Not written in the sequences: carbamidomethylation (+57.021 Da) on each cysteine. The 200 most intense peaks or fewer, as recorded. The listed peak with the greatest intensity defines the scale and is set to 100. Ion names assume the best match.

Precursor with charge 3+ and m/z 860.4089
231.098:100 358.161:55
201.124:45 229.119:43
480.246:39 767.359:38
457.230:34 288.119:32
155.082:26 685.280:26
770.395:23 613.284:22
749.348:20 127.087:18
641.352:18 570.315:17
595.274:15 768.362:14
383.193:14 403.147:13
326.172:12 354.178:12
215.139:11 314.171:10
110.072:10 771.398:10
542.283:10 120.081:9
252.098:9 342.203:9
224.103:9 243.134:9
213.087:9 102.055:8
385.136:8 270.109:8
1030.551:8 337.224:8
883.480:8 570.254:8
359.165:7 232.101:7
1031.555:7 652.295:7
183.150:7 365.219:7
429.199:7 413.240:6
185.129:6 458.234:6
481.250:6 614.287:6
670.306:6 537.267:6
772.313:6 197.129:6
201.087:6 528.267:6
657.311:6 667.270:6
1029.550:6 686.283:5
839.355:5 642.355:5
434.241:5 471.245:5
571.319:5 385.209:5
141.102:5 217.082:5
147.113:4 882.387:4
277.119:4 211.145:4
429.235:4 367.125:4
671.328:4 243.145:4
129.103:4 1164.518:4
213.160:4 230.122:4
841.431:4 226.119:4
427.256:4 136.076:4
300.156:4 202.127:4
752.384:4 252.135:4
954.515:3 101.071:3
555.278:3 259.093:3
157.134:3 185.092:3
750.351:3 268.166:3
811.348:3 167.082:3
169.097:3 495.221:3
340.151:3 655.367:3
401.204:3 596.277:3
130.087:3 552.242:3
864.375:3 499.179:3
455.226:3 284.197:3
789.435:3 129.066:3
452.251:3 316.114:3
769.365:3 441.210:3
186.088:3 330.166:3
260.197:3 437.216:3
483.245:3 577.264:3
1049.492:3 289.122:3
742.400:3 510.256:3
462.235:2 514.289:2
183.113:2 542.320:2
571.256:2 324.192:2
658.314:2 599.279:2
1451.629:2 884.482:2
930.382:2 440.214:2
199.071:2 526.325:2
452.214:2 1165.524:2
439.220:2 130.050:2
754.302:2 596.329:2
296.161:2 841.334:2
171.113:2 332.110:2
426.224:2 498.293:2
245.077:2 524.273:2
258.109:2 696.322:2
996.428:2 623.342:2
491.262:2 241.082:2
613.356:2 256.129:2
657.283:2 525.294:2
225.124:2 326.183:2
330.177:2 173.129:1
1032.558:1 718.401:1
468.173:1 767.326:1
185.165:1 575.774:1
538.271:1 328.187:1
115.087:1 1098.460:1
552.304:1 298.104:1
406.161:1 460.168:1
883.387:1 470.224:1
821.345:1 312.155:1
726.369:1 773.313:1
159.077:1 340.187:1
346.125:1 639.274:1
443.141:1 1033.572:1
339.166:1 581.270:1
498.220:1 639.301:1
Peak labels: 231.10 = y2, 358.16 = b3, 201.12 = a2, 229.12 = b2, 480.25 = internal-PGPLD, 767.36 = y8, 457.23 = b4, 288.12 = y3, 155.08 = internal-PG, 770.40 = b7, 613.28 = y6, 749.35 = y8-H2O, 127.09 = internal-PG-CO, 641.35 = b6, 570.32 = b5, 595.27 = y6-H2O, 768.36 = y8 M+1, 383.19 = internal-GPLD, 403.15 = y4, 326.17 = internal-PLD, 354.18 = internal-PAGQ, 215.14 = internal-LE-CO, 314.17 = internal-LAE, 771.40 = b7 M+1, 342.20 = internal-LEV, 243.13 = internal-LE, 213.09 = y2-H2O, 102.06 = immonium E, 385.14 = y4-H2O, 270.11 = y3-H2O, 883.48 = b8, 570.25 = internal-PAGQTD, 359.17 = b3 M+1, 232.10 = y2 M+1, 652.30 = y7-H2O, 183.15 = internal-PL-CO, 365.22 = internal-PGPL, 413.24 = internal-EVLA, 185.13 = internal-LA, 458.23 = b4 M+1, 481.25 = internal-PGPLD M+1, 614.29 = y6 M+1, 670.31 = y7, 537.27 = internal-PGPLDG, 201.09 = internal-AE, 642.36 = b6 M+1, 571.32 = b5 M+1, 385.21 = internal-AEIA, 141.10 = internal-PA-CO, 217.08 = internal-TD, 882.39 = y9, 211.15 = internal-PL, 429.24 = a4, 213.16 = internal-VL, 230.12 = b2 M+1, 226.12 = internal-PAG, 427.26 = internal-LAEI, 202.13 = a2 M+1, 752.38 = b7-H2O, 252.14 = internal-PGP, 954.52 = b9, 101.07 = immonium Q, 157.13 = internal-LA-CO, 185.09 = internal-SP, 750.35 = y8-H2O M+1, 268.17 = internal-GPL, 167.08 = internal-SP-H2O, 169.10 = internal-PA, 340.15 = b3-H2O, 401.20 = internal-EIAS, 596.28 = y6-H2O M+1, 864.38 = y9-H2O, 455.23 = internal-PAGQT, 284.20 = internal-VLA, 129.07 = internal-AG, 769.37 = y8 M+2, 186.09 = internal-GQ, 330.17 = a3, 289.12 = y3 M+1, 742.40 = a7, 542.32 = a5, 571.26 = internal-PAGQTD M+1, 324.19 = internal-LEV-H2O, 1451.63 = y15, 884.48 = b8 M+1, 199.07 = internal-TD-H2O, 439.22 = b4-H2O, 296.16 = internal-LAE-H2O, 332.11 = internal-TDD, 623.34 = b6-H2O, 613.36 = a6, 256.13 = internal-SPA, 225.12 = internal-LE-H2O, 185.17 = internal-VL-CO, 538.27 = internal-PGPLDG M+1, 1098.46 = y11, 552.30 = b5-H2O, 460.17 = internal-QTDD, 883.39 = y9 M+1, 159.08 = internal-AS, 498.22 = y5-H2O
Interpretation: DLEVLAEIASSPAGQTDDPGPLDGPD
Confidence: 99%
Precursor error: +4.9 ppm | Intensity explained: 74% | Protein match: Protein VAC14 homolog (VAC14, Q08AM6) | Position in protein: 462-487 | Observed mass: 2578.205 Da | Residues whose order the peaks leave open: D1-L2, P12-Q15, T16-D17, P21-L22, P25-D26

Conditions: Material from Homo sapiens was analysed. Experimental condition: material: T lymphocyte nuclei; silac mix: resting vs IL-2 stimulated 5 min. Precursor fragmentation: HCD.